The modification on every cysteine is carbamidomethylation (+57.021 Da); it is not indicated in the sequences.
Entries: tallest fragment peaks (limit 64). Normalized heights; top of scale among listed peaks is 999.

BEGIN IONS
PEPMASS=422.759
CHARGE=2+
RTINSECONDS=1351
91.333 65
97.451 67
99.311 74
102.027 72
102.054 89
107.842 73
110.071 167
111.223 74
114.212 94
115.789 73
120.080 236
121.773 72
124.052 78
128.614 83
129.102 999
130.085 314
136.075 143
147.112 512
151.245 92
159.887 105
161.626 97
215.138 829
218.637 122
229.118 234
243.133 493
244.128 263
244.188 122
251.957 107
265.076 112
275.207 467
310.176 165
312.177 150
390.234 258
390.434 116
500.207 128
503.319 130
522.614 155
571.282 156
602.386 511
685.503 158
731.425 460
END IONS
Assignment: IEVLDKK (prob. 99%)
Chemical formula: C38H69N9O12
Theoretical neutral mass: 843.5066 Da
Backbone bonds with an ion: 6 of 6
What each peak is: y1 (147.112); y2 (275.207); y3 (390.234); y4 (503.319); y5 (602.386); y6 (731.425); b2 (243.133); y1-18 (129.102); y1-17 (130.085); a2 (215.138); internal-EV (229.118); internal-DK (244.128); imm(E) (102.054)

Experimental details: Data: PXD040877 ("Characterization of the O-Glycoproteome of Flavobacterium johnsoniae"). Sample from Flavobacterium johnsoniae UW101. Sample conditions: strain: UW101; extract: SDS-PAGE gel bands, trypsin digest. Enzymatic digestion was performed using trypsin. The instrument in this experiment was Orbitrap Fusion Lumos.